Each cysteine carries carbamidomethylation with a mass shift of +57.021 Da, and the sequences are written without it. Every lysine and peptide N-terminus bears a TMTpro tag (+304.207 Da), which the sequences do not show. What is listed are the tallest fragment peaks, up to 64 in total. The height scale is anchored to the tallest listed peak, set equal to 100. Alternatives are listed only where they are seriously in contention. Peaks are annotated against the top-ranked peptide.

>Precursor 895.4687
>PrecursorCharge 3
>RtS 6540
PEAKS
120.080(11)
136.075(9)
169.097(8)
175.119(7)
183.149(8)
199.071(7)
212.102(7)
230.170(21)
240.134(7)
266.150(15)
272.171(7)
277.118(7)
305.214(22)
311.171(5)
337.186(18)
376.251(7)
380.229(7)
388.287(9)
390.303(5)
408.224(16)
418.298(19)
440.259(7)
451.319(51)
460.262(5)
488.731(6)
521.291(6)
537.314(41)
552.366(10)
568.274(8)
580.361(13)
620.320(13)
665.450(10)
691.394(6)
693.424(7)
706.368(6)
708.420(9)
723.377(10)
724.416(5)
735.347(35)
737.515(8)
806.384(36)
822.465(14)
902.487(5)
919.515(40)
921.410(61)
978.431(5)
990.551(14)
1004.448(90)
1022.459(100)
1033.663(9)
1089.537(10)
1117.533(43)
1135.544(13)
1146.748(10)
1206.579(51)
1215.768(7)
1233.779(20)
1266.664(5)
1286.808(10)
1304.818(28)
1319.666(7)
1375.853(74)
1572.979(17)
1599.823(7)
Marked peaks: y1 = 451.319, y2 = 580.361, y3 = 708.420, y4 = 822.465, y5 = 919.515, y5++ = 460.262, y6 = 990.551, y8 = 1266.664, b1 = 376.251, b3 = 620.320, b4 = 735.347, b5 = 806.384, b6 = 921.410, b7 = 1022.459, b8 = 1135.544, b9 = 1206.579, b10 = 1319.666, y3-NH3 = 691.394, y5-NH3 = 902.487, b7-H2O = 1004.448, b8-H2O = 1117.533, int AP = 169.097, int PN = 212.102, int FE = 277.118, F immonium = 120.080, cleaved tag = 305.214
Candidate: AEDN[+0.9840]ADTLALVFEAPNQEK (high)
PTMs: deamidation on N4 | Monoisotopic mass: 2683.3838 Da | Precursor mass error: +0.2 ppm | Share of listed intensity explained: 58% | Bond coverage: 16 of 18 | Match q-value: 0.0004 | From protein: Proliferating cell nuclear antigen (Pcna, P17918)

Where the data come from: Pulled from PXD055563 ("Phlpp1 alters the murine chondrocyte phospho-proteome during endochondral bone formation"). The material is from Mus musculus. Conditions of this sample: material: chondrocytes; extract: total protein (unenriched); fraction: 04. The enzyme used for digestion was trypsin. MS used: Orbitrap Fusion Lumos.